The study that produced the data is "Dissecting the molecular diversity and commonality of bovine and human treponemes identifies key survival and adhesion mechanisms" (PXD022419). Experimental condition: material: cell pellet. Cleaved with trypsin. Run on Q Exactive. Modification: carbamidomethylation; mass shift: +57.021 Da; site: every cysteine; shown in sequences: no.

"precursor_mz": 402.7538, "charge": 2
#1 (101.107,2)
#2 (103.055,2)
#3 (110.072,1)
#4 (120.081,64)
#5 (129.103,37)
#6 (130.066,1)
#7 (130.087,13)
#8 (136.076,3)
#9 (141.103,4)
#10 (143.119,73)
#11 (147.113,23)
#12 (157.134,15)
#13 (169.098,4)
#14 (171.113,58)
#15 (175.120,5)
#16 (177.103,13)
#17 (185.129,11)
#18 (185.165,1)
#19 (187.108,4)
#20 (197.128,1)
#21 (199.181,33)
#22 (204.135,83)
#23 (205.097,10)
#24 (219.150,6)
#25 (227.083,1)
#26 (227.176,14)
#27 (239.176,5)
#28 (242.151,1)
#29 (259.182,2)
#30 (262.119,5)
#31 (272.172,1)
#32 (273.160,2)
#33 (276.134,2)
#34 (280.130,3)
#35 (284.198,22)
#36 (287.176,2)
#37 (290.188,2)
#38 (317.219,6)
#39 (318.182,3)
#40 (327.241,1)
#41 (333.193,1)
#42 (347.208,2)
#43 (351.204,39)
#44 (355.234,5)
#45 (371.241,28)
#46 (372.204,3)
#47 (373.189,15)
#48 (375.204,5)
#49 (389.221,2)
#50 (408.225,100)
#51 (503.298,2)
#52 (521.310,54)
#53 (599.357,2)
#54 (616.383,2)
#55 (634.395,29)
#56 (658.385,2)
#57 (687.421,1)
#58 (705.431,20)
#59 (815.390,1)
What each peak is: 147.11 (y(1)), 204.14 (y(2)), 351.20 (y(3)), 408.23 (y(4)), 521.31 (y(5)), 634.40 (y(6)), 705.43 (y(7)), 171.11 (b(2)), 284.20 (b(3)), 129.10 (y(1)-H2O), 130.09 (y(1)-NH3), 187.11 (y(2)-NH3), 333.19 (y(3)-H2O), 143.12 (a(2)), 157.13 (internal AL-CO), 177.10 (internal GF-CO), 185.13 (internal AL), 199.18 (internal LI-CO), 205.10 (internal GF), 227.18 (internal LI), 262.12 (internal GFG), 318.18 (internal IGF), 355.23 (internal ALIG), 375.20 (internal IGFG), 101.11 (imm(K)), 120.08 (imm(F))
Leading candidate: VALIGFGK
Match confidence: very strong
Other contenders: none found
PTMs: none
Precursor error: +3.1 ppm
Backbone bonds with an ion: 7 of 7
Source protein: Trk system potassium uptake protein TrkA (trkA, A0A0B7GYY9)
Position in protein: 233-240